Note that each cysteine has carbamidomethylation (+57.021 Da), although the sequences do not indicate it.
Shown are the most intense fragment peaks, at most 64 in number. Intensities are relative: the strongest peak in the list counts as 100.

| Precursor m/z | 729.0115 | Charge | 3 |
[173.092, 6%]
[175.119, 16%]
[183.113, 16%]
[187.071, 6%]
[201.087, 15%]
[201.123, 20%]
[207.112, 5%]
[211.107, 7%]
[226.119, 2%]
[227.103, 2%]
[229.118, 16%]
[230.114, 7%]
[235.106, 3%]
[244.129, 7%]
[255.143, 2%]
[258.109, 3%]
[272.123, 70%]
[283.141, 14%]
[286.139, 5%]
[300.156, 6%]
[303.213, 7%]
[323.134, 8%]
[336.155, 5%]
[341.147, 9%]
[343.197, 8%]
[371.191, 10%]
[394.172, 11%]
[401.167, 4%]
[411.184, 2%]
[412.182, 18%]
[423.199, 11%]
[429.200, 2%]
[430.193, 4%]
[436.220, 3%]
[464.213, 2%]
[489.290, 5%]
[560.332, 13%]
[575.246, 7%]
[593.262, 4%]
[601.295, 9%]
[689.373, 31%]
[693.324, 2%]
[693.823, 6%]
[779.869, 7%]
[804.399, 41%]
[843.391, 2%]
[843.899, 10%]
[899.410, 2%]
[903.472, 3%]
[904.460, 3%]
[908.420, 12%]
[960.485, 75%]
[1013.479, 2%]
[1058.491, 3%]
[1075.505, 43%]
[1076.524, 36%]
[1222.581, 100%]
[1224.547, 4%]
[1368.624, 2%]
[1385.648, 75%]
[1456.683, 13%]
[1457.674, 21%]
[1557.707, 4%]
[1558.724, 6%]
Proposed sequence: AAEVEGATAYFDGVDEAWKR
Estimated probability: 0.99
Bond coverage: 16 of 19 | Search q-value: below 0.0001
Assignments:
[173.092, 6%] AT internal
[175.119, 16%] y1
[183.113, 16%] ?
[187.071, 6%] EG internal
[201.087, 15%] AE internal
[201.123, 20%] EV-CO internal
[207.112, 5%] AY-CO internal
[211.107, 7%] EV-H2O internal
[226.119, 2%] ?
[227.103, 2%] ?
[229.118, 16%] EV internal
[230.114, 7%] GAT internal
[235.106, 3%] AY internal
[244.129, 7%] a3
[255.143, 2%] ?
[258.109, 3%] EGA internal
[272.123, 70%] b3
[283.141, 14%] ?
[286.139, 5%] VEG internal
[300.156, 6%] AEV internal
[303.213, 7%] y2
[323.134, 8%] ?
[336.155, 5%] TAY internal
[341.147, 9%] ?
[343.197, 8%] a4
[371.191, 10%] b4
[394.172, 11%] ?
[401.167, 4%] GVDE internal
[411.184, 2%] ?
[412.182, 18%] ?
[423.199, 11%] ?
[429.200, 2%] AEVE internal
[430.193, 4%] ?
[436.220, 3%] ?
[464.213, 2%] ?
[489.290, 5%] y3
[560.332, 13%] y4
[575.246, 7%] ?
[593.262, 4%] ?
[601.295, 9%] ?
[689.373, 31%] y5
[693.324, 2%] y11++
[693.823, 6%] ?
[779.869, 7%] ?
[804.399, 41%] y6
[843.391, 2%] y15++
[843.899, 10%] ?
[899.410, 2%] y16-NH3++
[903.472, 3%] y7
[904.460, 3%] ?
[908.420, 12%] ?
[960.485, 75%] y8
[1013.479, 2%] y18-NH3++
[1058.491, 3%] y9-NH3
[1075.505, 43%] y9
[1076.524, 36%] ?
[1222.581, 100%] y10
[1224.547, 4%] ?
[1368.624, 2%] y11-NH3
[1385.648, 75%] y11
[1456.683, 13%] y12
[1457.674, 21%] ?
[1557.707, 4%] y13
[1558.724, 6%] ?

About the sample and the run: Sample: Sordaria macrospora. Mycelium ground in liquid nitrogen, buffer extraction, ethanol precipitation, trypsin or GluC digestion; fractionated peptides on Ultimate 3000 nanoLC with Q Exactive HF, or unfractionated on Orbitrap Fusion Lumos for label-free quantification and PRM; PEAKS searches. Sample conditions: strain: R19027 (wild type); genotype: wild type; genome: PRJNA391581; material: mycelium; time: 7 days; medium: BMM liquid medium; method: trypsin digestion, pH 8. Enzyme: trypsin.